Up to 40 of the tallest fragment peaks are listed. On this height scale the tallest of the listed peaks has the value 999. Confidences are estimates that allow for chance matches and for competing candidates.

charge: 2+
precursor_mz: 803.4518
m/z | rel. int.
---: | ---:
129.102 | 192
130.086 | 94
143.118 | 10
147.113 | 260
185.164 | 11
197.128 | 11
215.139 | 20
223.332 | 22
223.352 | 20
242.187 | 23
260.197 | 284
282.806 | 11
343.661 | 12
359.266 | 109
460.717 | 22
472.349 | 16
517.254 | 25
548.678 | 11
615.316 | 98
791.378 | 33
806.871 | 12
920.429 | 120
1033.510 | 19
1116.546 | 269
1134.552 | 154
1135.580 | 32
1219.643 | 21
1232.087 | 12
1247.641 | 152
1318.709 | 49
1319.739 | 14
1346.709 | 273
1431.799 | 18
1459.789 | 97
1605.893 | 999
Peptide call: RNFSQSAELTLVLK, probability 0.99
Mods: none
Precursor mass error: +0.3 ppm
Matched intensity: 95%
Bonds covered: 7 of 13
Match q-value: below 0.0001
Protein: Large ribosomal subunit protein uL1 (rpl1p, A0A060HL59)
Position in protein: 32-45
Protein's organism: Nitrososphaera viennensis
Observed mass: 1604.889 Da
What each peak is:
mz,ion
129.102,y1-18
130.086,y1-17
147.113,y1
197.128,int LT-18
215.139,int LT
242.187,y2-18
260.197,y2
359.266,y3
460.717,b8^2+
472.349,y4
517.254,b9^2+
615.316,b11-18^2+
791.378,b7
920.429,b8
1033.510,b9
1116.546,b10-18
1134.552,b10
1219.643,a11
1247.641,b11
1318.709,y12-17
1346.709,b12
1431.799,y13-18
1459.789,b13
1605.893,precursor

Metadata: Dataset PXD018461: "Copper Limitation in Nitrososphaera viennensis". Taxonomy: Nitrososphaera viennensis EN76. Sample conditions: strain: EN76; material: cells; treatment: copper limitation (TETA chelator); time: 13 days; extract: TRIzol protein extract. Digestion protease: trypsin. Data were collected on Q Exactive Plus. Peaks come from MaxQuant's processed lists, in which most multiply charged fragments are given as 1+.